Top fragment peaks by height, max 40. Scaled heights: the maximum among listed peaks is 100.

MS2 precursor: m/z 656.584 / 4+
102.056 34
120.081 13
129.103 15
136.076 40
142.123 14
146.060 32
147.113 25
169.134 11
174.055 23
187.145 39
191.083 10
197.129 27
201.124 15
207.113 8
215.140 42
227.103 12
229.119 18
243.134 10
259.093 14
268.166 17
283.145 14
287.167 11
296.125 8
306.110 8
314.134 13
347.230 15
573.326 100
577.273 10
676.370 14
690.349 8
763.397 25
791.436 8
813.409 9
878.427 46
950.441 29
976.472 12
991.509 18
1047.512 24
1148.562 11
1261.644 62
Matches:
1. ITAYADRLLEDLEELDW(kyn)PESIK (40%)
Ions assigned: y5 (573.33) | b11 (1261.64) | y7 (878.43) | b2 (215.14) | imm. Y (136.08) | a2 (187.15) | imm. E (102.06) | b2-H2O (197.13) | y6 (763.40) | y1 (147.11) | int DL (229.12) | y8 (991.51) | b3-H2O (268.17) | y3 (347.23) | int SI (201.12) | y1-H2O (129.10) | int EE (259.09) | int PES (314.13) | int PE (227.10) | y5++ (287.17) | int LE (243.13) | int DW(kyn) (306.11) | int PES-H2O (296.13)

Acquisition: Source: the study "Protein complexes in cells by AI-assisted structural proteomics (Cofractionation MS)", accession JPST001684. Sample source (organism): Bacillus subtilis subsp. subtilis str. 168. The protein sample was treated with trypsin for digestion. Instrument used: Q Exactive.